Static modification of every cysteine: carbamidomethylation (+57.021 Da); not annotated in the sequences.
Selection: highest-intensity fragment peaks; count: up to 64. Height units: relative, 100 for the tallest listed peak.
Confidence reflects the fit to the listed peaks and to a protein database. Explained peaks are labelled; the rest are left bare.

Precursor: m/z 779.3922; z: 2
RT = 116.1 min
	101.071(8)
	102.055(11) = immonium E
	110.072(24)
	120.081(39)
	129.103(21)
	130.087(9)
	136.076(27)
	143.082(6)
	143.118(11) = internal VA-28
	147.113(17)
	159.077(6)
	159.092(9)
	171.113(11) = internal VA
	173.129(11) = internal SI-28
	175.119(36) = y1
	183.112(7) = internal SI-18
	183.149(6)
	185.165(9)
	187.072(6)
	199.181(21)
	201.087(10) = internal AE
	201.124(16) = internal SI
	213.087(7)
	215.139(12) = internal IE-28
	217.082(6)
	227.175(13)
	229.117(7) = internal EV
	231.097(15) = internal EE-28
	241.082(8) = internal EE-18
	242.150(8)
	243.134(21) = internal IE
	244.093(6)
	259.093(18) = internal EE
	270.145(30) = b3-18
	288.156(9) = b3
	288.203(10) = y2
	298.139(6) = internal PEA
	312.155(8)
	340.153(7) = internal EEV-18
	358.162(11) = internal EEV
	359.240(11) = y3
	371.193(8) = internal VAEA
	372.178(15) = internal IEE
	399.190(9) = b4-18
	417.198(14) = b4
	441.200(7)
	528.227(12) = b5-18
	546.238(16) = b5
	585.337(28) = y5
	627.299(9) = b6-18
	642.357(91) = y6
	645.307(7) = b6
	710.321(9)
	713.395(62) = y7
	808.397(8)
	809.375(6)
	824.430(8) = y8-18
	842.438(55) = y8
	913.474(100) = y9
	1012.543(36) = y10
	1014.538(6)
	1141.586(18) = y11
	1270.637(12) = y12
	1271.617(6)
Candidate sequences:
* SSIEEVAEAGPEALR | 95%
Modifications: none | Explained intensity: 72% | From protein: 2-Hydroxyacid oxidase 1 (HAO1, Q9UJM8) | Location: 113-127 | Organism: Homo sapiens | Precursor neutral mass: 1556.770 Da | Order not shown by the fragments: S1-I3, P11-E12

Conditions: Sample source (organism): Homo sapiens. Sample details: method: Q Exactive, LC-MS/MS. Fragmentation used: HCD.